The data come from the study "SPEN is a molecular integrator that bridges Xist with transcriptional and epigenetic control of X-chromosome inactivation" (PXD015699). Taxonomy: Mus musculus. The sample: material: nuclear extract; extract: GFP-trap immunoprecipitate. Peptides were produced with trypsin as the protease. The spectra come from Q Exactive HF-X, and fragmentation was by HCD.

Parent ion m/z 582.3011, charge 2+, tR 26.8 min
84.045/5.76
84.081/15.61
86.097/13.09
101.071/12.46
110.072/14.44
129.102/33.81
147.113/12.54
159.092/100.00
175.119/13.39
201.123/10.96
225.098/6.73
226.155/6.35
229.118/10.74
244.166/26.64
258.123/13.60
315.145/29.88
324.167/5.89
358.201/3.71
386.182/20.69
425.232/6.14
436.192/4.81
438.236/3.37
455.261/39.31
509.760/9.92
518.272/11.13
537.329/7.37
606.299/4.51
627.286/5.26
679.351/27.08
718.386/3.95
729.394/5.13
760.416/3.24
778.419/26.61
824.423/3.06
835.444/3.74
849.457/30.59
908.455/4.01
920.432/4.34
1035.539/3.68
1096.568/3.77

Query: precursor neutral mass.
Neutral mass = 2 × (m/z − 1.00728) = 1162.588 Da.

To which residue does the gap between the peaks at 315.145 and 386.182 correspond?
The residue matching the gap of 71.037 is alanine (A), residue mass 71.037.

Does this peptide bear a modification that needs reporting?
No.

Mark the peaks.
147.113: y1+ +K, 244.166: y2+ +P, 455.261: y4+ +PN, 679.351: y6+ +SH, 778.419: y7+ +V, 849.457: y8+ +A, 425.232: y8++, 1035.539: y9+ +W, 518.272: y9++, 315.145: b3+ +GAW, 386.182: b4+ +A, 920.432: b9+, 129.102: y1-H2O+, 226.155: y2-H2O+, 438.236: y4-NH3+, 760.416: y7-H2O+, 509.760: y9-NH3++, 101.071: a2+, 225.098: internal SH, 258.123: internal AW, 324.167: internal VSH, 436.192: internal SHPN, 84.081: imm. K-NH3, 110.072: imm. H, 159.092: imm. W

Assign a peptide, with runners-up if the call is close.
GAWAVSHPNPK
Certainty: 0.99
Runners-up: nothing close

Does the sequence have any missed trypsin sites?
No, none.

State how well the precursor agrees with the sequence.
Since the calculated m/z is 582.3014, the error works out to -0.6 ppm.

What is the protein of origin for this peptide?
Paraneoplastic antigen-like protein 5 (Pnma5, Q5DTT8), residues 424 to 434.